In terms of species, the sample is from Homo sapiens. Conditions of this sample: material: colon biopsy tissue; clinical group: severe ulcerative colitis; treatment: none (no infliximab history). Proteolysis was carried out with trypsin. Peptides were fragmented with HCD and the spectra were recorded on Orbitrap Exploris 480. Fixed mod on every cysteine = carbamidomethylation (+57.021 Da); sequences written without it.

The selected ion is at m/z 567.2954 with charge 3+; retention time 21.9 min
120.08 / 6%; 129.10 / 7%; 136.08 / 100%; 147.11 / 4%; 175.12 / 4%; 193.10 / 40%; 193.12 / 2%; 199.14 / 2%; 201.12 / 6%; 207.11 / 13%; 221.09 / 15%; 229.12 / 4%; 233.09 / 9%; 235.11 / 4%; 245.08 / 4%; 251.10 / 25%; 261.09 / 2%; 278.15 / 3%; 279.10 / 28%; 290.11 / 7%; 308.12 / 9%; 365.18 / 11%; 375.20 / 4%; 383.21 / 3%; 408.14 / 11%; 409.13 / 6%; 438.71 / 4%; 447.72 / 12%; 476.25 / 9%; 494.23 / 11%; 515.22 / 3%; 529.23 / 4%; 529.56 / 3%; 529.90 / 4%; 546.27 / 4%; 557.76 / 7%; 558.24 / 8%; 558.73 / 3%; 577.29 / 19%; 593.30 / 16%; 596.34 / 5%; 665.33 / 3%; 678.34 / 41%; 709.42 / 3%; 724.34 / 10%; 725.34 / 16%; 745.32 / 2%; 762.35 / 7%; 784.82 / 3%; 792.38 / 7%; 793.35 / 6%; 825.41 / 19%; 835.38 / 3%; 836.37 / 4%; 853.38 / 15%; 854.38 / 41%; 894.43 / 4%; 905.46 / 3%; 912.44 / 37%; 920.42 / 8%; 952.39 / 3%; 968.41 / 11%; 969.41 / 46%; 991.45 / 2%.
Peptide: KLEPQIASASEYAHR
Match confidence: fair
Interpreted peaks: imm(Y) (136.08), y1 (175.12), y3 (383.21), y4 (546.27), b5 (596.34), y12²⁺ (665.33), b6 (709.42), y6-NH3 (745.32), y6 (762.35), y8 (920.42), y9 (991.45)